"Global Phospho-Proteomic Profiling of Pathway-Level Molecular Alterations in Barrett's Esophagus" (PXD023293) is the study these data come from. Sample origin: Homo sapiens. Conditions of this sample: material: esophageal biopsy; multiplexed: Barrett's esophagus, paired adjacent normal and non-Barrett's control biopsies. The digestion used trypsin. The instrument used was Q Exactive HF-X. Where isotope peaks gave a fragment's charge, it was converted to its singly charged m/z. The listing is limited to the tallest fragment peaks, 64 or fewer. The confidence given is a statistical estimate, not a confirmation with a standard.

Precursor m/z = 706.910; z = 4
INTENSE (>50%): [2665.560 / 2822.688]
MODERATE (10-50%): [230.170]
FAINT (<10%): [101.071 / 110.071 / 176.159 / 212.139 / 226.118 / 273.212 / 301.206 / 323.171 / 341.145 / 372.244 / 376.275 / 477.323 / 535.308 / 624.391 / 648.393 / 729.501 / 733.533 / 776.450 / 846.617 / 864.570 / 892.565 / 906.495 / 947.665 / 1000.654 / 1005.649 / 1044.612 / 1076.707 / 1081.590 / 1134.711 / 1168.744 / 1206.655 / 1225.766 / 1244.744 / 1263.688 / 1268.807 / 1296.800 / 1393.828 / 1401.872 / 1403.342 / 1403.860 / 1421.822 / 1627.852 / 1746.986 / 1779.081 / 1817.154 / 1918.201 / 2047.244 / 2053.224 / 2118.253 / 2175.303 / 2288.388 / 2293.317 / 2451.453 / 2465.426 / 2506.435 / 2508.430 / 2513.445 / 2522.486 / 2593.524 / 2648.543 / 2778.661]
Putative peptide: [TMT6plex]-VK[TMT6plex]ATAAPAGAPPQPQDLEFTK[TMT6plex]
Certainty: 90%
Explained intensity: 14% | Bond coverage: 8 of 20 | Protein match: Cytochrome b-c1 complex subunit 2, mitochondrial (UQCRC2, P22695) | Residues: 22-42 | Observed mass: 2823.611 Da | Order not shown by the fragments: V1-A6, P7-A8, P11-Q13, P14-E18
Assignments: y1 +K[TMT6plex] at 376.275; y2 +T at 477.323; y3 +F at 624.391; y8 at 1206.655; b6 at 1000.654; b8 +PA at 1168.744; b9 +G at 1225.766; b10 +A at 1296.800; a10 at 1268.807; immonium Q at 101.071; cleaved tag at 230.170